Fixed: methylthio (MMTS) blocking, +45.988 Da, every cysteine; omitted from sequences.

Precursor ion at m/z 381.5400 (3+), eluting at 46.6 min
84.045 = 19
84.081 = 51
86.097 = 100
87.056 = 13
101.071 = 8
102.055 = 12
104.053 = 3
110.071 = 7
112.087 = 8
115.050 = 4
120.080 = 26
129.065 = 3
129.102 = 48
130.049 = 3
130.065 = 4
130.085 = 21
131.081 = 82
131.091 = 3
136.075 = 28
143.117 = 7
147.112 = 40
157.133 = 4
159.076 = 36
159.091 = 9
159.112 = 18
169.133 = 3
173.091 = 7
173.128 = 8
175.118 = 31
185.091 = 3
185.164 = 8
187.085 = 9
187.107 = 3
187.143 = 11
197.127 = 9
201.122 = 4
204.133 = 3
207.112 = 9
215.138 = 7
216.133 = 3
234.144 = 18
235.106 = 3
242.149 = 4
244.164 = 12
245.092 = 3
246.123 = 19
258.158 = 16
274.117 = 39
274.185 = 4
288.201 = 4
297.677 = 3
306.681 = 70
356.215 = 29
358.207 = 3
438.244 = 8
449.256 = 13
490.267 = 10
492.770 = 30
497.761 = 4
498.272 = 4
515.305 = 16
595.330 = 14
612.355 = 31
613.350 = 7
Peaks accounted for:
mz,ion
175.118,y1 +R
515.305,y4 +PSR
258.158,y4^2
612.355,y5 +P
306.681,y5^2
356.215,y6^2 +V
449.256,y7^2 +W
492.770,y8^2 +S
159.076,b2 +SA
498.272,y4-17
595.330,y5-17
297.677,y5-18^2
131.081,a2
438.244,int. PPSR
112.087,R-17 immonium
159.091,W immonium
Match: SASWVPPSRR (99%)
Chemical formula: C50H79N17O14 | Monoisotopic mass: 1141.5992 Da | Observed mass: 1141.598 Da

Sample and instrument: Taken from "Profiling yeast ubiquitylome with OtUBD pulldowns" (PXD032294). The sample originates from Saccharomyces cerevisiae. Recorded for this sample: material: whole cell lysate, affinity pulldown eluate; medium: YPD; time: mid-exponential phase. Digested with trypsin. Spectrometer: Q Exactive.